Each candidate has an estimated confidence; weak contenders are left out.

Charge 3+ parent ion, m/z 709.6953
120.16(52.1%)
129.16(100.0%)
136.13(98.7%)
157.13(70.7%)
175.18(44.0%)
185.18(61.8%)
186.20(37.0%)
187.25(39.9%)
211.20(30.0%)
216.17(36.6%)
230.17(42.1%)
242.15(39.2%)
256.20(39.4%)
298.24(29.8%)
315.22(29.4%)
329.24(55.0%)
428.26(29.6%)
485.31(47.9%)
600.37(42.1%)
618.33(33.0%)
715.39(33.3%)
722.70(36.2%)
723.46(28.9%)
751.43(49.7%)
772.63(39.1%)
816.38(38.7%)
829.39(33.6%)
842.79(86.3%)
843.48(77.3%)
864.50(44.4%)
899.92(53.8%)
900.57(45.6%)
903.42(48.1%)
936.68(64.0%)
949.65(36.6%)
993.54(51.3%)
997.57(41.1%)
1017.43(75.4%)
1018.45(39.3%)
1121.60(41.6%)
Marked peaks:
ion	m/z
Imm-F	120.16
a2+	129.16
Imm-Y	136.13
b2+	157.13
y1+	175.18
b3+	256.20
a4+	315.22
y3+	485.31
y4+	600.37
y5+	715.39
y11++	722.70
y12++	772.63
y6+	816.38
y13++	829.39
y7+	903.42
y15++	936.68
b9+	997.57
y8+	1017.43
y8+ iso1	1018.45
Best hit: GVVSQLVK(cam)EINSTDDFYR
Certainty: 0.70
Also possible: n/a
Measured neutral mass: 2126.064 Da

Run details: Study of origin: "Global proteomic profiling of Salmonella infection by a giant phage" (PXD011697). Conditions of this sample: organism: Salmonella enterica serovar Typhimurium; material: cells; medium: M9CA medium with glucose. Protein digestion was performed with trypsin. These spectra were measured on Orbitrap Fusion Lumos. Low-resolution MS/MS; allow 0.5 m/z on fragment masses.